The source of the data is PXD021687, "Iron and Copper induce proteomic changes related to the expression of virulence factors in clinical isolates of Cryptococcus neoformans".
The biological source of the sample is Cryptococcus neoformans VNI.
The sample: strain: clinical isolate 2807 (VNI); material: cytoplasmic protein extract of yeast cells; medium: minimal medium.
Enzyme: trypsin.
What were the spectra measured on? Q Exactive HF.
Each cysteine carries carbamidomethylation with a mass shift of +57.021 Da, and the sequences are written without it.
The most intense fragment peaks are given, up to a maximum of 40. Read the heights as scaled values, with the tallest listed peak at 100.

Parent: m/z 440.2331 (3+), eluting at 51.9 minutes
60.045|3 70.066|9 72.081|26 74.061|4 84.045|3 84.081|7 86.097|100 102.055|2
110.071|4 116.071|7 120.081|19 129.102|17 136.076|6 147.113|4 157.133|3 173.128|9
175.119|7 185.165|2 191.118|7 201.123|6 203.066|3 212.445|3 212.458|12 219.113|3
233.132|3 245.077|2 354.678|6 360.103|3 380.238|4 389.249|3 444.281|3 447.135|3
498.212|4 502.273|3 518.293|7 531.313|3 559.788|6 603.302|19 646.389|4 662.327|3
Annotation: y1+ at 175.119, y3+ at 389.249, y4+ at 518.293, y5+ at 646.389, y6++ at 380.238, y8++ at 502.273, y9++ at 559.788, y10++ at 603.302, b2+ at 201.123, a2+ at 173.128, internal SD at 203.066, internal DE at 245.077, internal DED at 360.103, internal SDED at 447.135, imm(S) at 60.045, imm(T) at 74.061, imm(E-H2O) at 84.045, imm(K-NH3) at 84.081, imm(L/I) at 86.097, imm(E) at 102.055
Putative peptide: LSDEDLKETLR
Match confidence: 99%
Modified residues: none
Calculated mass: 1317.6776 Da
Share of listed intensity explained: 58%
Backbone bonds with an ion: 8 of 10
From protein: RNA helicase (CNAG_06585, J9VVY8)
Protein's organism: Cryptococcus neoformans
Measured neutral mass: 1317.677 Da